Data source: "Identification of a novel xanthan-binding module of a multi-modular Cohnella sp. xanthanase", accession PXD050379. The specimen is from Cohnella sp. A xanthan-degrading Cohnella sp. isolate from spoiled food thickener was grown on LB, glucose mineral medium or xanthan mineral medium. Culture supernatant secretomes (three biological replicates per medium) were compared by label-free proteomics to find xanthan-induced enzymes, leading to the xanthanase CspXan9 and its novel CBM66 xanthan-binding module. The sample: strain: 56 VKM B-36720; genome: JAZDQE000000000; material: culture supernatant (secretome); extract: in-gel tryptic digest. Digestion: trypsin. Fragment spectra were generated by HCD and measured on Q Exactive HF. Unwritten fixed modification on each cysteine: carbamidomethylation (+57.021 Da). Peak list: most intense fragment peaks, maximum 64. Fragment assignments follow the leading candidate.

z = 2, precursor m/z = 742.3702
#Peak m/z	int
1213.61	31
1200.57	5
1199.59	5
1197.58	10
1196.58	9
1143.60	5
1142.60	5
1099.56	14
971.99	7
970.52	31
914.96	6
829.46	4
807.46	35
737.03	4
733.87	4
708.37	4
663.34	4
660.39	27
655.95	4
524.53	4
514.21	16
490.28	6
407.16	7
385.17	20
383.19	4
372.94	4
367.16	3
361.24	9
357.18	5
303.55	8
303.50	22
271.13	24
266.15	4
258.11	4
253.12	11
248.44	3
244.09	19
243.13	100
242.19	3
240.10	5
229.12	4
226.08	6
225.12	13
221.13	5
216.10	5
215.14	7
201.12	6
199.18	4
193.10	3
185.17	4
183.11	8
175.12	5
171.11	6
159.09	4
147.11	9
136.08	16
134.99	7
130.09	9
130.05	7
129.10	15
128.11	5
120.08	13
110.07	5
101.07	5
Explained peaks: 147.11: y1, 361.24: y3, 490.28: y4, 660.39: y6, 807.46: y7, 970.52: y8, 1099.56: y9, 1213.61: y10, 271.13: b2, 385.17: b3, 514.21: b4, 129.10: y1-H2O, 130.09: y1-NH3, 1196.58: y10-NH3, 253.12: b2-H2O, 367.16: b3-H2O, 130.05: a1, 243.13: a2, 357.18: a3, 733.87: precursor-NH3++, 171.11: int GL, 215.14: int TL, 216.10: int NE-CO, 226.08: int NE-H2O, 244.09: int NE, 407.16: int NEY, 120.08: imm F, 136.08: imm Y, 1197.58: y10-NH3 isotope
Interpretation: (+42.01)-DINEYFGLETLK
ID confidence: medium, 80%
Precursor neutral mass: 1482.726 Da